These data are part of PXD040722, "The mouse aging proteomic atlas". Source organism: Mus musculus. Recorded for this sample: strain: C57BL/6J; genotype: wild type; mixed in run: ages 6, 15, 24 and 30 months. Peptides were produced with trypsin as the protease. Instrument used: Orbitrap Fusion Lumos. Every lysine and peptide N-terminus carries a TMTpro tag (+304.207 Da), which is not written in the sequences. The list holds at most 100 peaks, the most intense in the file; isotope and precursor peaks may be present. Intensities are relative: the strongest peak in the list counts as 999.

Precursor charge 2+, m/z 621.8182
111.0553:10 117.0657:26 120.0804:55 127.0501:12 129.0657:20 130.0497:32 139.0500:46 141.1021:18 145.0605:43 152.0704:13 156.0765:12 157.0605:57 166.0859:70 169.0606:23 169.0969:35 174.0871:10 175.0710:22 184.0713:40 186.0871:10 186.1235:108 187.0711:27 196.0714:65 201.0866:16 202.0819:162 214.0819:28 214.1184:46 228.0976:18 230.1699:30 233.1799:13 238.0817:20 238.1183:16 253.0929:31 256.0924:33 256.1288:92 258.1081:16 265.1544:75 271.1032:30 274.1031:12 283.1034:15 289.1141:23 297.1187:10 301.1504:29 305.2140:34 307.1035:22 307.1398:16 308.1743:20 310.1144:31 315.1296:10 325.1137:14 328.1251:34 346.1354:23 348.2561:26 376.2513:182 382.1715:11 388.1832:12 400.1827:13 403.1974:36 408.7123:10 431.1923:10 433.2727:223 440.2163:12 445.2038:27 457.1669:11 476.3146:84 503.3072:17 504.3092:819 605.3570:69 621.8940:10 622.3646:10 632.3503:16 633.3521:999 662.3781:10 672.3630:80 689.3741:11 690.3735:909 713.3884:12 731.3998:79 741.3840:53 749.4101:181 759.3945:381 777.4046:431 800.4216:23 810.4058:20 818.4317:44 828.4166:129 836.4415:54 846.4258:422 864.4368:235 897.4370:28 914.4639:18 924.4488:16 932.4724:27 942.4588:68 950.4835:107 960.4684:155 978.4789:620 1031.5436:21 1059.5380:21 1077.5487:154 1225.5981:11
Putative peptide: AGAEGSSNVF (99%)
Modifications: only the fixed ones
Theoretical neutral mass: 1241.6213 Da
Precursor error: +0.5 ppm
Bond coverage: 9 of 9
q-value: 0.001
Protein's organism: Mus musculus
Observed mass: 1241.622 Da
Explained peaks: 166.0859 = y1, 265.1544 = y2, 376.2513 = b1, 433.2727 = b2, 504.3092 = b3, 633.3521 = b4, 690.3735 = b5, 777.4046 = b6, 864.4368 = b7, 978.4789 = b8, 1077.5487 = b9, 672.3630 = b5-H2O, 759.3945 = b6-H2O, 846.4258 = b7-H2O, 960.4684 = b8-H2O, 1059.5380 = b9-H2O, 348.2561 = a1, 476.3146 = a3, 605.3570 = a4, 662.3781 = a5, 749.4101 = a6, 836.4415 = a7, 950.4835 = a8, 117.0657 = GS-CO internal, 127.0501 = GS-H2O internal, 129.0657 = GA internal, 145.0605 = GS internal, 157.0605 = SS-H2O internal, 169.0606 = EG-H2O internal, 174.0871 = SN-CO internal, 175.0710 = SS internal, 184.0713 = SN-H2O internal, 186.1235 = NV-CO internal, 187.0711 = EG internal, 201.0866 = AE internal, 202.0819 = SN internal, 214.1184 = NV internal, 256.0924 = EGS-H2O internal, 258.1081 = GAE internal, 271.1032 = SSN-H2O internal, 274.1031 = EGS internal, 289.1141 = SSN internal, 301.1504 = SNV internal, 315.1296 = GAEG internal, 346.1354 = GSSN internal, 388.1832 = SSNV internal, 120.0804 = imm F, 305.2140 = cleaved tag